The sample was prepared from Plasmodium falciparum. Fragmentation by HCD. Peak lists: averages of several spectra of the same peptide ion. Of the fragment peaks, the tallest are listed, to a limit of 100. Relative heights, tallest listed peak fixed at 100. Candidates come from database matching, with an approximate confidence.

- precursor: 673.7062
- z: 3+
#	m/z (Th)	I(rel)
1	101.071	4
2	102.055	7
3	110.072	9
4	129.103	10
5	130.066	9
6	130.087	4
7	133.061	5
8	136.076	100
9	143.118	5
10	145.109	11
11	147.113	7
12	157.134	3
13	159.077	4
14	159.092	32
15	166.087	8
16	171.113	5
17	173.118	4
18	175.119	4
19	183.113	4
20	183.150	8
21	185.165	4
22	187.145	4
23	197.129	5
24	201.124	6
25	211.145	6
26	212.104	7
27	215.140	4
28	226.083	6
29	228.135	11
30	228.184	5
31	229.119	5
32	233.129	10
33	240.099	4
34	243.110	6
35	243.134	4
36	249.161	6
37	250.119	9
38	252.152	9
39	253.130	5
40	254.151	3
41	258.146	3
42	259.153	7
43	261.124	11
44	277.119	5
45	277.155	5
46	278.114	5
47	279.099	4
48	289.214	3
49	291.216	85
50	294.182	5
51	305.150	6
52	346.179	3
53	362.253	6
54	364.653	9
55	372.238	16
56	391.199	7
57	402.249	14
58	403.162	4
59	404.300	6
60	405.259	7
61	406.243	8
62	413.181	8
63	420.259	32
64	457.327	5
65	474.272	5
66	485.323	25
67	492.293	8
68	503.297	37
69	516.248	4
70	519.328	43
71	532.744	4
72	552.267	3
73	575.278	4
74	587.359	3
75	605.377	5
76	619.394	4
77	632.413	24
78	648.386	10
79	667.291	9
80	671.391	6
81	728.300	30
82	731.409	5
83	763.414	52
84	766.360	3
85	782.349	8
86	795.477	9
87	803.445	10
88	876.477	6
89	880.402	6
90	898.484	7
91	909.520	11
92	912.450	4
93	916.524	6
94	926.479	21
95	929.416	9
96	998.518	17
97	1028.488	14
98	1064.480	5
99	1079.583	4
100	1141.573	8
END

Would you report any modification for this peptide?
Yes. To be listed: an iTRAQ 4-plex tag on the N-terminus and an iTRAQ 4-plex tag on K14.

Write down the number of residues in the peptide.
The peptide has 14 residues.

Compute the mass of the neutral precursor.
2018.097 Da [(m/z − 1.00728) × 3].

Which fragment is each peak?
  291.216 y1 +K(+144.10)
  420.259 y2 +E
  519.328 y3 +V
  632.413 y4 +L
  795.477 y5 +Y
  909.520 y6 +N
  259.153 b1 +(+144.10)-N
  372.238 b2 +I
  485.323 b3 +L
  648.386 b4 +Y
  763.414 b5 +D
  926.479 b6 +Y
  402.249 y2-H2O
  503.297 y7-NH3^2
  457.327 a3
  898.484 a6
  201.124 VE-CO internal
  228.135 IN internal
  229.119 VE internal
  249.161 LY-CO internal
  250.119 NY-CO internal
  277.155 LY internal
  278.114 NY internal
  279.099 YD internal
  391.199 INY internal
  102.055 Imm-E
  136.076 Imm-Y
  145.109 whole tag

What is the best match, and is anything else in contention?
(+144.10)-NILYDYAINYLVEK(+144.10)
Confidence in the match: 99%

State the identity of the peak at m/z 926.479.
m/z 926.479 is labelled b6, which refers to the first 6 residues (NILYDY), charge 1+.

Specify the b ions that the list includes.
b1, b2, b3, b4, b5 and b6.

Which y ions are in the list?
y1, y2, y3, y4, y5 and y6.